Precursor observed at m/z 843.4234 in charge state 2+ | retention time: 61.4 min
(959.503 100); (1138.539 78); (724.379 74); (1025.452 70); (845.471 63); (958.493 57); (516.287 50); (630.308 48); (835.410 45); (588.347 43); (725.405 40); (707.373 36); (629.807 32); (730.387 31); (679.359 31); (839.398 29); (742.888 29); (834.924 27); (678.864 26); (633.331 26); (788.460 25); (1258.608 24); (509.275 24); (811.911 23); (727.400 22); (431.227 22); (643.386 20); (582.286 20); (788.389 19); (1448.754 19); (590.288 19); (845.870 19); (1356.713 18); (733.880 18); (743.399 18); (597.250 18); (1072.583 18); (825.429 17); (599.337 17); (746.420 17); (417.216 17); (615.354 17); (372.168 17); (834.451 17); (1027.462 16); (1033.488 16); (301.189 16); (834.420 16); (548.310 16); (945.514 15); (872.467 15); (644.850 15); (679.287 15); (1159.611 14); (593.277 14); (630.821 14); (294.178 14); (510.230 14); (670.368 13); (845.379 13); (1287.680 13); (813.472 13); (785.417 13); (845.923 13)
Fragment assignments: {"294.178": "y2", "839.398": "y8", "1025.452": "y10", "1138.539": "y11", "548.310": "b5", "417.216": "b4-H2O", "643.386": "b6-H2O", "834.420": "parent-H2O²⁺", "834.924": "parent-NH3²⁺"}
Peptide call: VYATILN(+0.98)AGTNTDGFK
Probability correct: 45%
Close rivals: something unlisted (55%)
Neutral mass: 1684.832 Da

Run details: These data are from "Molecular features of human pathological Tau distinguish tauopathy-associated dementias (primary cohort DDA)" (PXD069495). The biological source of the sample is Homo sapiens. Recorded for this sample: material: cerebral cortex; clinical group: chronic traumatic encephalopathy; extract: sarkosyl-insoluble fraction. The sample was digested using trypsin. The instrument used was timsTOF Pro.